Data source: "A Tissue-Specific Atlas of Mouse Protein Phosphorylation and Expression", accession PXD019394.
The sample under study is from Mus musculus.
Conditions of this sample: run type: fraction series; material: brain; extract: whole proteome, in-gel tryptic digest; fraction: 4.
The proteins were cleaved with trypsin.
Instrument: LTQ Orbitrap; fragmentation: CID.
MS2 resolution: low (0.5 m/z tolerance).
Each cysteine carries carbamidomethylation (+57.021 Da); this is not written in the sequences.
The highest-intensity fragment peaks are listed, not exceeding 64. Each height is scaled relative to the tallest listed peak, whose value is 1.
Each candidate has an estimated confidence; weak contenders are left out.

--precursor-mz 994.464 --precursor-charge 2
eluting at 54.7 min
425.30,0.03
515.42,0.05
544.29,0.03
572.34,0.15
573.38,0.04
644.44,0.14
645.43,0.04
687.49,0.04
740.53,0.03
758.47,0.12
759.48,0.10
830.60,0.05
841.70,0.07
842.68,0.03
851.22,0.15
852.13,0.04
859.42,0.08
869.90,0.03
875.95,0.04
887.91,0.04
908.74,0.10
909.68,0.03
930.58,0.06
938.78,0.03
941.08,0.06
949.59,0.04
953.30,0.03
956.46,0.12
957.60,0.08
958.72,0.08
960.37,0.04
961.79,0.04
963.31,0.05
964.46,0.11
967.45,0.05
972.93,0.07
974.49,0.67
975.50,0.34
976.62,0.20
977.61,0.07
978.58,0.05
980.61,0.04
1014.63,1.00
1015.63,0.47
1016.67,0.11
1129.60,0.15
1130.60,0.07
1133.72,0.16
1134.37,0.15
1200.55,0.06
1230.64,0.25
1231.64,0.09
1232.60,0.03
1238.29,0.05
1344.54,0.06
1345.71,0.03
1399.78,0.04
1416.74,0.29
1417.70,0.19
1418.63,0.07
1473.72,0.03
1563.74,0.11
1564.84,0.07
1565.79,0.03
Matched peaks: y4 at 515.42, y5 at 644.44, y6 at 759.48, y7 at 830.60, y9 at 1014.63, y10 at 1129.60, y11 at 1230.64, y12 at 1416.74, y13 at 1563.74, y14²⁺ at 851.22, y15²⁺ at 908.74, b4 at 425.30, b5 at 572.34, b6 at 758.47, b7 at 859.42, b8 at 974.49, b12 at 1344.54, b13 at 1473.72, y12-NH3 at 1399.78, b8-H2O at 956.46, a5 at 544.29, b5 M+1 at 573.38, y5 M+1 at 645.43, b8-H2O M+1 at 957.60, b8 M+1 at 975.50, y9 M+1 at 1015.63, y11 M+1 at 1231.64, b12 M+1 at 1345.71, y12 M+1 at 1417.70, y13 M+1 at 1564.84
Leading candidate: TADHFWTDPSADELVQR (confidence 0.99)
PTMs: none; Monoisotopic mass: 1986.9072 Da; Bond coverage: 11 of 16; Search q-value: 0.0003; Source protein: Small G protein signaling modulator 1 (Sgsm1, Q8BPQ7); Precursor neutral mass: 1986.913 Da; Order taken from the database: T1-A2, P9-S10, L14-R17